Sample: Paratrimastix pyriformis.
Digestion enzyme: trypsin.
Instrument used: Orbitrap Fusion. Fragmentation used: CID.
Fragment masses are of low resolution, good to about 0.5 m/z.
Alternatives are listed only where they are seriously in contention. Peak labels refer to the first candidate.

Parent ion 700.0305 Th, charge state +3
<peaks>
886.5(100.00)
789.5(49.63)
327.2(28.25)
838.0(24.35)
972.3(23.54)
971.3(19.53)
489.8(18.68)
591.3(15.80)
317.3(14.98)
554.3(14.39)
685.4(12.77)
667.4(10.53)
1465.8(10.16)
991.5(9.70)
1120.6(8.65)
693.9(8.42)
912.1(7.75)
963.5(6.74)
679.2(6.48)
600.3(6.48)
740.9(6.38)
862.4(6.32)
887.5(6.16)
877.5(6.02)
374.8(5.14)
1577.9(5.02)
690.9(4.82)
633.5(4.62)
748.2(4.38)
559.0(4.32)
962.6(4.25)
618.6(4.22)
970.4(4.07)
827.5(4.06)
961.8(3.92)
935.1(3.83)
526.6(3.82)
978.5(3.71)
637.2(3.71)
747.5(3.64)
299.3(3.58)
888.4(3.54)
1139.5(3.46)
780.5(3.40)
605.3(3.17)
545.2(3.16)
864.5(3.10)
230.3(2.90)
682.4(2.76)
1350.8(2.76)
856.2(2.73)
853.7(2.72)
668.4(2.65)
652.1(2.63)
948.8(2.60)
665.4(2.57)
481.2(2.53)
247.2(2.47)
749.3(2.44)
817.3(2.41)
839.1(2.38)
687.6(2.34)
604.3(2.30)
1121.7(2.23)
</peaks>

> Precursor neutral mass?
It comes to 2097.070 Da, via (m/z − 1.00728) × 3.

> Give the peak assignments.
633.5 is y3; 317.3 is y3^2; 374.8 is y4^2; 877.5 is y5; 978.5 is y6; 489.8 is y6^2; 554.3 is y7^2; 740.9 is y10^2; 1577.9 is y11; 789.5 is y11^2; 838.0 is y12^2; 886.5 is y13^2; 591.3 is y13^3; 327.2 is b3; 618.6 is b6; 862.4 is b8; 991.5 is b9; 1120.6 is b10; 1350.8 is b12; 1465.8 is b13; 912.1 is b14^2; 962.6 is b15^2; 600.3 is b6-H2O; 299.3 is a3; 1121.7 is b10 iso1

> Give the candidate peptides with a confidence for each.
  [+42.0106]-AGRPPPPFEETEDK[+229.1629]TR, very strong, 99%

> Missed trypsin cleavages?
No cut occurred after K14, so the count is 1.

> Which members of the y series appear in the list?
y3, y4, y5, y6, y7, y10, y11, y12 and y13.

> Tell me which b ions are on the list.
b3, b6, b8, b9, b10, b12, b13, b14 and b15.

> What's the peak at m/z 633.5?
The peak at m/z 633.5 comes from y3, that is, the last 3 residues (KTR), charge 1+.